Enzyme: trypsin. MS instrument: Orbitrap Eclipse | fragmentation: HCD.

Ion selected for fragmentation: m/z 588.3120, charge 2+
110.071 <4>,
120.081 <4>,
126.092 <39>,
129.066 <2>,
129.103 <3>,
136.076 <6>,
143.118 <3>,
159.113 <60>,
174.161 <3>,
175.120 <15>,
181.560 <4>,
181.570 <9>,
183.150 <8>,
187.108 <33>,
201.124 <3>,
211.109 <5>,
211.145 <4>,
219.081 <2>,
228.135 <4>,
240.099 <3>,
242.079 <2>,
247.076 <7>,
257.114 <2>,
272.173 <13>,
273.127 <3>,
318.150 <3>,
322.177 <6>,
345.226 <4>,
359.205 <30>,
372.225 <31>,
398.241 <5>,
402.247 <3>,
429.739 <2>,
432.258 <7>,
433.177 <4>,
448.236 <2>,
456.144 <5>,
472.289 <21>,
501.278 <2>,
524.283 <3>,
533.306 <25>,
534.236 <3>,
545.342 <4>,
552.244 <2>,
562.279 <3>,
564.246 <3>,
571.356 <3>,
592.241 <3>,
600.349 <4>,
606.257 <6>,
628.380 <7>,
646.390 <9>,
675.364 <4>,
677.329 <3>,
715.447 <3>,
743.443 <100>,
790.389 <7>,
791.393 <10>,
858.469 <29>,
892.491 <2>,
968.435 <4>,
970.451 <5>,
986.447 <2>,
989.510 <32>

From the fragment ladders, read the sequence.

The neutral mass is 1174.609 Da for the 2+ precursor at m/z 588.3120.

Start at 19.018 (water plus a proton) and follow the y series from the C-terminus:
y1 175.120: +156.102 = R
y ion 345.226: +170.106 = possibly A + V, or G + L/I (order not shown)
y ion 432.258: +87.032 = S
y ion 533.306: +101.048 = T
y ion 646.390: +113.084 = L/I
y ion 743.443: +97.053 = P
y ion 858.469: +115.026 = D
y ion 989.510: +131.041 = M
End of the y ladder to MH+: 186.11 = possibly S + V (order not shown)

b series, read from the N-terminus, starting from a proton (1.007):
b2 187.108: +186.101 = possibly S + V (order not shown)
b3 318.150: +131.042 = M
b4 433.177: +115.027 = D

Reading, N- to C-terminus: (186.101 Da)MDPLTS(170.106 Da)R (unresolved stretches are given as masses). Leu and Ile weigh the same, so both are written L.

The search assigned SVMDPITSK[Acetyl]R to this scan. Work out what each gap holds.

186.101 Da is SV, whose residues add up to 186.100.
170.106 Da is K[Acetyl], whose residues add up to 170.106.
The peptide's calculated mass is 1174.602 Da.

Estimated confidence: near certain
Annotated peaks: 175.120 is y1 | 345.226 is y2 | 432.258 is y3 | 533.306 is y4 | 646.390 is y5 | 743.443 is y6 | 372.225 is y6++ | 858.469 is y7 | 429.739 is y7++ | 989.510 is y8 | 187.108 is b2 | 318.150 is b3 | 433.177 is b4 | 628.380 is y5-H2O | 159.113 is a2 | 183.150 is internal PI-CO | 211.145 is internal PI | 219.081 is internal MD-CO | 247.076 is internal MD | 126.092 is imm. K(ac)-NH3 | 143.118 is imm. K(ac)